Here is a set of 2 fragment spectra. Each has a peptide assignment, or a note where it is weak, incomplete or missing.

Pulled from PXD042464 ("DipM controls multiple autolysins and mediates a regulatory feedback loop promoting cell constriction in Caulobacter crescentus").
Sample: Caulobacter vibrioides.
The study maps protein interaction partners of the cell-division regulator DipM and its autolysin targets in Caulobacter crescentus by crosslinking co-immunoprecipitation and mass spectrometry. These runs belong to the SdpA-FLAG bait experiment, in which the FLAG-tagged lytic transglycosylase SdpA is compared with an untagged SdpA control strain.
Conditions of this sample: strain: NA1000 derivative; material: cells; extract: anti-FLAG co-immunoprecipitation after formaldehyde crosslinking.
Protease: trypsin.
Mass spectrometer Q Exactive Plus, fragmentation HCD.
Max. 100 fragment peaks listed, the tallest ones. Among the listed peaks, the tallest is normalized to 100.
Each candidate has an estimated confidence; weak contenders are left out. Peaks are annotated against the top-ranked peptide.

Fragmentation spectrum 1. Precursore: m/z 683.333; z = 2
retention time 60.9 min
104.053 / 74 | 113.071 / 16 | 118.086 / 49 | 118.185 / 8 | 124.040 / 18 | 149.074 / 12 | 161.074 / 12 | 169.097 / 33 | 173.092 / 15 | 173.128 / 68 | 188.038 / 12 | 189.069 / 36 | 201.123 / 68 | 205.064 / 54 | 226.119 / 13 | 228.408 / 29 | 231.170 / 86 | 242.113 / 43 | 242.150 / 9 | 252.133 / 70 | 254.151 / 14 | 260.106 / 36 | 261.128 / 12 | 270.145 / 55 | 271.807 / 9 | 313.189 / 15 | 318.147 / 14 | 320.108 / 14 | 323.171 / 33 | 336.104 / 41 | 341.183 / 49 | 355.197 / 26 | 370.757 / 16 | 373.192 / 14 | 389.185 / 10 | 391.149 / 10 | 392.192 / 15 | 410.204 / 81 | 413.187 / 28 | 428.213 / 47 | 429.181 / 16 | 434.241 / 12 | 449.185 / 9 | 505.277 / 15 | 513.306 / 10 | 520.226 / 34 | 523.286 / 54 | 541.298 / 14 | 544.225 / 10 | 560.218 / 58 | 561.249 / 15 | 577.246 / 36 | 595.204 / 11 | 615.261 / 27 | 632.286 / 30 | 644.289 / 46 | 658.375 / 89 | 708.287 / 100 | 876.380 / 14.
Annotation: 118.086 -> y1, 231.170 -> y2, 658.375 -> y7, 205.064 -> b2, 336.104 -> b3, 577.246 -> b5, 708.287 -> b6, 876.380 -> b8, 560.218 -> b5-NH3, 644.289 -> b6-CH4SO, 252.133 -> int(PAT-H2O), 270.145 -> int(PAT), 341.183 -> int(PATA), 373.192 -> int(MQL), 428.213 -> int(PATAS), 520.226 -> int(M(+15.99)MQL), 541.298 -> int(PATASL), 104.053 -> immonium M
Interpretation: GM(+15.99)MQLMPATASLV, probability 0.70 or GMM(+15.99)QLMPATASLV, probability 0.25
Localization is not certain.

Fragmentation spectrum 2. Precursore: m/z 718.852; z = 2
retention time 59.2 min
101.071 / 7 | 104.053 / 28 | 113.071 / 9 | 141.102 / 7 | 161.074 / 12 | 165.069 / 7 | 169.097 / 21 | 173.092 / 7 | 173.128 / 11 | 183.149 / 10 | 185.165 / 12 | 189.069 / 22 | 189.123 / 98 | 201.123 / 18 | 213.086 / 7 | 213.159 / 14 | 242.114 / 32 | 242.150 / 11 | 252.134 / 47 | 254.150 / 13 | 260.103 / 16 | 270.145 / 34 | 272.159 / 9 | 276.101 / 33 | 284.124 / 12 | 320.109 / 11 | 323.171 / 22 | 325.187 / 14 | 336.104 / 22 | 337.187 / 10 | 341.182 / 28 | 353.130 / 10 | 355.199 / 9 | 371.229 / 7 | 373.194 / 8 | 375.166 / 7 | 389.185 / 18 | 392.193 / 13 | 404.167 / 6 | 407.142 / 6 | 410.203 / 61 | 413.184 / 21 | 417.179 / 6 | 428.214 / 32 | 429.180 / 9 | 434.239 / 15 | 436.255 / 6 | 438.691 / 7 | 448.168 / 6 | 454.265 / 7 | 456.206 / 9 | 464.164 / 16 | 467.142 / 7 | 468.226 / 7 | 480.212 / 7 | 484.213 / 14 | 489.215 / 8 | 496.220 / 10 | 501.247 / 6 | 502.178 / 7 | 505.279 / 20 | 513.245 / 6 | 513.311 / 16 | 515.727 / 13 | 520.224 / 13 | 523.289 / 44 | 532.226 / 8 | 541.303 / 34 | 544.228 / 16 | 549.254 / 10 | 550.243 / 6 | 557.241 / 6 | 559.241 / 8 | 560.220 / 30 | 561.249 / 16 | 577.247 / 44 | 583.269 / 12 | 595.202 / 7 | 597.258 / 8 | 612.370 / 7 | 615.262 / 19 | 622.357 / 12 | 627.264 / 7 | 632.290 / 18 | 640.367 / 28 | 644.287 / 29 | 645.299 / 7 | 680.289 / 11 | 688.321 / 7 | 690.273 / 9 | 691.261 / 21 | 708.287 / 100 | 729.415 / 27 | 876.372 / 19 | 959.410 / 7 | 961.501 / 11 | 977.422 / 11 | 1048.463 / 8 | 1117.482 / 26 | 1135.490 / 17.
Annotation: 189.123 -> y2, 729.415 -> y8, 189.069 -> b2, 336.104 -> b3, 464.164 -> b4, 577.247 -> b5, 708.287 -> b6, 876.372 -> b8, 977.422 -> b9, 1048.463 -> b10, 1135.490 -> b11, 371.229 -> y4-H2O, 513.245 -> b5-CH4SO, 559.241 -> b5-H2O, 560.220 -> b5-NH3, 644.287 -> b6-CH4SO, 690.273 -> b6-H2O, 691.261 -> b6-NH3, 959.410 -> b9-H2O, 1117.482 -> b11-H2O, 161.074 -> a2, 549.254 -> a5, 680.289 -> a6, 252.134 -> int(PAT-H2O), 254.150 -> int(ASL-H2O), 270.145 -> int(PAT), 272.159 -> int(ASL), 341.182 -> int(PATA), 389.185 -> int(M(+15.99)QL), 407.142 -> int(MM(+15.99)Q), 428.214 -> int(PATAS), 520.224 -> int(MM(+15.99)QL), 101.071 -> immonium Q, 104.053 -> immonium M
Interpretation: GMM(+15.99)QLMPATASLVA, probability 0.80 or GM(+15.99)MQLMPATASLVA, probability 0.15
Localization is not certain.